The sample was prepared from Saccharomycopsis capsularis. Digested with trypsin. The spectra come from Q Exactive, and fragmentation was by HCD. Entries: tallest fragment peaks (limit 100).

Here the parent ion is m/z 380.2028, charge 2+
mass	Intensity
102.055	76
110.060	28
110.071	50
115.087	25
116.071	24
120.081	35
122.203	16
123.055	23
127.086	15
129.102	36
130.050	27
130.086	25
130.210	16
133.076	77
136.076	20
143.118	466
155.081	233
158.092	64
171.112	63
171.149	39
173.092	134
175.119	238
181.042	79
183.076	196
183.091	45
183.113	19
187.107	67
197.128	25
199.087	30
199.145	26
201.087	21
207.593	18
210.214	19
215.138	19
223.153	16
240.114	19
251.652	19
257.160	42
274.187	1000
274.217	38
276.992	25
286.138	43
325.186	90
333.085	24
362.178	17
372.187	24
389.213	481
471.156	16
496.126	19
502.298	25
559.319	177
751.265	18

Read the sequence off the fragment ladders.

A precursor at m/z 380.2028 with charge 2+ means a neutral mass of 758.391 Da.

y ladder, read from the C-terminal end, beginning with water plus a proton (19.018):
y1 175.119: +156.101 = R
y2 274.187: +99.068 = V
y3 389.213: +115.026 = D
y4 502.298: +113.085 = L/I
y5 559.319: +57.021 = G
The last y ion falls 200.08 short of MH+, which corresponds to a gap that may be A + E (this step gives no order)

Partial sequence: <200.08>GLDVR. L is written for L/I.

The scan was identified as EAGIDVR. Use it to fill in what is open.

200.08 Da is EA, whose residues add up to 200.080.
The whole peptide comes to 758.392 Da, against 758.391 measured.

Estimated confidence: almost certain, 98%
Peak annotations: y1 +R = 175.119, y2 +V = 274.187, y3 +D = 389.213, y4 +I = 502.298, y4 2+ = 251.652, y5 +G = 559.319, b2 +EA = 201.087, y1-NH3 = 158.092, y2-NH3 = 257.160, y3-NH3 = 372.187, b2-H2O = 183.076, a1 = 102.055, a2 = 173.092, internal GI-CO = 143.118, internal GI = 171.112, internal GID = 286.138